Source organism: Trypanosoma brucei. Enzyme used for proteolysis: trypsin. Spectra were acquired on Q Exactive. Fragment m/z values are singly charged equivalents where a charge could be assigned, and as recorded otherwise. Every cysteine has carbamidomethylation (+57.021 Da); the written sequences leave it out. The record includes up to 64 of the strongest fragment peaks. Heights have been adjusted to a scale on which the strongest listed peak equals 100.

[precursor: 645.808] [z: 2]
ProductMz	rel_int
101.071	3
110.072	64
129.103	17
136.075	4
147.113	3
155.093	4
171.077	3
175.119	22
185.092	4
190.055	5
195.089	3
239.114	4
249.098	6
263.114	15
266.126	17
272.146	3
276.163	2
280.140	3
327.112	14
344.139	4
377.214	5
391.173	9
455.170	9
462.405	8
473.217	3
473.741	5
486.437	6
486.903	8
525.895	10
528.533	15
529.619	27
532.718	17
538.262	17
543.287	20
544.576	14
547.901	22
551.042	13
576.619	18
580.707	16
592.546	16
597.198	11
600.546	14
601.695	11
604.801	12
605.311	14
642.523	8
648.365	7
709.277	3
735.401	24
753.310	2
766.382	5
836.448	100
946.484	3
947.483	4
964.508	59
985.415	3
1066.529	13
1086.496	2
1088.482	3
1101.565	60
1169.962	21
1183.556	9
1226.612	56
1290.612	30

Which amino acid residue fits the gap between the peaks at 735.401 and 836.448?
Observed difference: 101.047. Matching residue: threonine (T). Residue mass: 101.048.

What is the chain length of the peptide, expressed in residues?
It has 11 residues.

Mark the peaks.
y1 +R = 175.119 | y2 +T = 276.163 | y3 +T = 377.214 | y6 +ATV = 648.365 | y7 +S = 735.401 | y8 +T = 836.448 | y9 +Q = 964.508 | y10 +H = 1101.565 | b1 +[+42.0106]-M[+15.9949] = 190.055 | b2 +H = 327.112 | b3 +Q = 455.170 | y9-18 = 946.484 | y9-17 = 947.483 | b2-64 = 263.114 | b3-64 = 391.173 | parent = 1290.612 | HQ internal = 266.126 | immonium Q = 101.071 | immonium H = 110.072

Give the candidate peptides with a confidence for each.
[+42.0106]-M[+15.9949]HQTSATVTTR, 99%

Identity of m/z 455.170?
It is b3 at m/z 455.170: the first 3 residues (MHQ), charge 1+.

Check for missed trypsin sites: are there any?
No site was missed.

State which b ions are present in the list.
b1, b2 and b3.

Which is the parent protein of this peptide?
BAG domain-containing protein (Tb07.43M14.580, Q57UZ9), residues 1 to 11.